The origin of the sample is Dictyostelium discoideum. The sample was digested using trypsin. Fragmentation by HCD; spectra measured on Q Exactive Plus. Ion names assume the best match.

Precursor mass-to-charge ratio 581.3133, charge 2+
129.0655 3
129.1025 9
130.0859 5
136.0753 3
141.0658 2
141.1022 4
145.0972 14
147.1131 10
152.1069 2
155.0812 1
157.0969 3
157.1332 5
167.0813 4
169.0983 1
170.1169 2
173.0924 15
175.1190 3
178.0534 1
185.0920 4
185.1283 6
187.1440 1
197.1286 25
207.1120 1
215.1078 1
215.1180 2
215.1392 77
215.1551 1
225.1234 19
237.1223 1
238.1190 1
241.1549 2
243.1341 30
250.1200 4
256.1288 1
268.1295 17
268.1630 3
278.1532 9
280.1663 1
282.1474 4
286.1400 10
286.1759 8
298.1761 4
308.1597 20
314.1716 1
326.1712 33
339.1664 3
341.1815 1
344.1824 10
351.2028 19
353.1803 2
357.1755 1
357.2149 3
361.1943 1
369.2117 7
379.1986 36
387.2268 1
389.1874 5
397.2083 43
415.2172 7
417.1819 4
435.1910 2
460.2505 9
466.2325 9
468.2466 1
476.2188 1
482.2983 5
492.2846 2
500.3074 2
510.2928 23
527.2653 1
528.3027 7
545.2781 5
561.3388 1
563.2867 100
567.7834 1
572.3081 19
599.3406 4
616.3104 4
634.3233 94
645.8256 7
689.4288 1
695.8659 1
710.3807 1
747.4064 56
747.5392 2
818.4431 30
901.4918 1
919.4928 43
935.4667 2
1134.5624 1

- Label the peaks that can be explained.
  147.1131 = y1, 278.1532 = y2, 379.1986 = y3, 466.2325 = y4, 563.2867 = y5, 282.1474 = y5^2+, 634.3233 = y6, 747.4064 = y7, 818.4431 = y8, 919.4928 = y9, 460.2505 = y9^2+, 243.1341 = b2, 344.1824 = b3, 415.2172 = b4, 528.3027 = b5, 599.3406 = b6, 129.1025 = y1-H2O, 130.0859 = y1-NH3, 361.1943 = y3-H2O, 545.2781 = y5-H2O, 616.3104 = y6-H2O, 225.1234 = b2-H2O, 326.1712 = b3-H2O, 397.2083 = b4-H2O, 510.2928 = b5-H2O, 215.1392 = a2, 387.2268 = a4, 500.3074 = a5, 572.3081 = p-H2O^2+, 141.1022 = int(AP-CO), 145.0972 = int(TA-CO), 155.0812 = int(TA-H2O), 157.0969 = int(PS-CO), 157.1332 = int(AL-CO), 167.0813 = int(PS-H2O), 169.0983 = int(AP), 173.0924 = int(TA), 185.0920 = int(PS), 185.1283 = int(AL), 238.1190 = int(APS-H2O), 256.1288 = int(APS), 268.1295 = int(PST-H2O), 286.1400 = int(PST), 286.1759 = int(LTA), 357.1755 = int(APST), 357.2149 = int(TALA), 369.2117 = int(LAPS), 417.1819 = int(PSTM)

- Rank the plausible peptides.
  ELTALAPSTMK [secure, 99%]

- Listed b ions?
  b2, b3, b4, b5 and b6.

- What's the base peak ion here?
  The identity of the m/z 563.2867 peak is y5: the last 5 residues (PSTMK), charge 1+.

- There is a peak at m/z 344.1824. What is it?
  m/z 344.1824, ion b3, the first 3 residues (ELT), charge 1+.

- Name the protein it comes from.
  Major actin (act1, P07830), residues 317 to 327 (other genes whose proteins hold it: 8).